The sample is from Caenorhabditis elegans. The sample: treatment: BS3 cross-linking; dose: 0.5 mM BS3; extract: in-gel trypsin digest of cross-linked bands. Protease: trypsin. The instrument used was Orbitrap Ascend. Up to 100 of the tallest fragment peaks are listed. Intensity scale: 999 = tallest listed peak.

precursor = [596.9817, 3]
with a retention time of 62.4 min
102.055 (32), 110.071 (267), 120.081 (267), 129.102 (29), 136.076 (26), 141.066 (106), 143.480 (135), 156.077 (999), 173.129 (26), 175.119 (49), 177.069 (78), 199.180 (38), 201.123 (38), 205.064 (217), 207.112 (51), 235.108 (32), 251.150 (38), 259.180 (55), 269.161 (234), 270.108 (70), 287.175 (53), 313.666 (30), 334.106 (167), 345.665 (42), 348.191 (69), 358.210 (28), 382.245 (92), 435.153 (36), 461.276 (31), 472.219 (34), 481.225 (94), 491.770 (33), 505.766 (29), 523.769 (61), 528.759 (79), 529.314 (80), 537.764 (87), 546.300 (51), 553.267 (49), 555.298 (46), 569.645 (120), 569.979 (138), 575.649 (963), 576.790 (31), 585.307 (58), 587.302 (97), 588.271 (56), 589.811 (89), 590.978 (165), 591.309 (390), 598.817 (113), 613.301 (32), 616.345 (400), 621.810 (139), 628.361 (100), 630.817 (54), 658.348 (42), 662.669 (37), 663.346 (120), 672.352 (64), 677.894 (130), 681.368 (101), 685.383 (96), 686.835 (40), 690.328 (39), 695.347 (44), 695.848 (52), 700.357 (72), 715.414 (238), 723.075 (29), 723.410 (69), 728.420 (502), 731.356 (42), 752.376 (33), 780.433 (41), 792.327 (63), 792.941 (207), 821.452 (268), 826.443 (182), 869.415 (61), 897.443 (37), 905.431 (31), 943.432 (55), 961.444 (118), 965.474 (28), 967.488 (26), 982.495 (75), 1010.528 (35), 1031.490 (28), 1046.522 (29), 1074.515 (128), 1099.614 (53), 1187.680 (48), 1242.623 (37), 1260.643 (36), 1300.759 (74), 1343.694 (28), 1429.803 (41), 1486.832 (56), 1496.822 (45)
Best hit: M[Oxidation]GETVRPSSIVSFLLH [confident, 99%]
Modifications: oxidation on M1
Molecular formula: C79H129N21O24S
Precursor mass error: -0.4 ppm
Bond coverage: 13 of 15
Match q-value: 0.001
Protein: Condensin complex subunit dpy-26 (dpy-26, G5EGE9)
Location: 1143-1158
Protein's organism: Caenorhabditis elegans
Specificity: one end was not made by the enzyme
Order taken from the database: P7-S9
Assigned peaks:
156.077,y1+
575.649,precursor-CH4SO+++
728.420,y13++
616.345,y5+
591.309,precursor-NH3+++
821.452,y15++
110.071,imm(H)
120.081,imm(F)
715.414,y6+
269.161,y2+
205.064,b2+
792.941,y14++
334.106,b3+
590.978,precursor-H2O+++
621.810,b12-H2O++
677.894,y12++
1074.515,b10+
961.444,b9+
141.066,b2-CH4SO+
628.361,y11++
587.302,b11++
481.225,b9++
382.245,y3+
537.764,b10++
529.314,y4+
528.759,b10-H2O++
177.069,a2+
270.108,b3-CH4SO+
348.191,internal SFL
943.432,b9-H2O+
630.817,b12++
1099.614,y10+
695.848,b13-H2O++ isotope
207.112,internal SF-CO
695.347,b13-H2O++
345.665,b6++
690.328,b6+
251.150,y2-H2O+
201.123,internal TV
1242.623,b12-H2O+
897.443,b9-CH4SO+
435.153,b4+
1010.528,b10-CH4SO+
472.219,b9-H2O++
752.376,b14-NH3++
235.108,internal SF
102.055,imm(E)
461.276,internal SFLL
1343.694,b13-CH4SO+
358.210,y6++
173.129,internal TV-CO